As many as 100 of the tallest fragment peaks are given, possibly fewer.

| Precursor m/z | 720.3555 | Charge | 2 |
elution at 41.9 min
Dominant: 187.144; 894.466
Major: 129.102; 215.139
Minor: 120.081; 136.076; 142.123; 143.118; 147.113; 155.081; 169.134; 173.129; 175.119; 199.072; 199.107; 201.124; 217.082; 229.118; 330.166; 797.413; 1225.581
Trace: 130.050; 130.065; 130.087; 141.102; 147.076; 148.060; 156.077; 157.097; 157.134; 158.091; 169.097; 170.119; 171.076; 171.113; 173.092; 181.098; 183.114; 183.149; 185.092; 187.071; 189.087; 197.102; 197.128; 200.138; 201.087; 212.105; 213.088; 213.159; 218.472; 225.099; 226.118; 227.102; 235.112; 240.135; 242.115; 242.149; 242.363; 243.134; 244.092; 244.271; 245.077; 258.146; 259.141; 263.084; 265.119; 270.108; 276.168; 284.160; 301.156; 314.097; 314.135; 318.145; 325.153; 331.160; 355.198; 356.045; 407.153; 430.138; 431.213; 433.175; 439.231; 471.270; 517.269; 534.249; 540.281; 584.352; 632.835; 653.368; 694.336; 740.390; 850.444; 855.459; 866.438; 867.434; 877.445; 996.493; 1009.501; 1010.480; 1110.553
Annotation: imm Y 136.076, internal-PG 155.081, y1-NH3 158.091, internal-SL-CO 173.129, y1 175.119, internal-SL-H2O 183.114, internal-DP-CO 185.092, a2 187.144, internal-DT-CO 189.087, b2-H2O 197.128, internal-DT-H2O 199.072, internal-SL 201.124, internal-DP 213.088, b2 215.139, internal-DT 217.082, internal-ID 229.118, internal-GSL-H2O 240.135, internal-PGS 242.115, internal-GSL 258.146, y2-NH3 259.141, internal-TY 265.119, internal-DPG 270.108, y2 276.168, internal-TDP 314.135, b3 330.166, internal-PGSL 355.198, b4 431.213, y3 439.231, y4 540.281, y5 653.368, y6 740.390, y7 797.413, y8-NH3 877.445, y8 894.466, y9 1009.501, y10 1110.553, y11 1225.581
Potential peptides: {"TIDTDPGSLTYTR": "99%"}
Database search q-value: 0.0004
Precursor neutral mass: 1438.696 Da

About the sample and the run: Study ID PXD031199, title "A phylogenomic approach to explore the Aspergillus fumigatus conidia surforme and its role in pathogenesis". Sample details: material: conidial surface peptides (trypsin shaving); medium: potato dextrose agar. The digesting enzyme was trypsin. The instrument in this experiment was Q Exactive HF.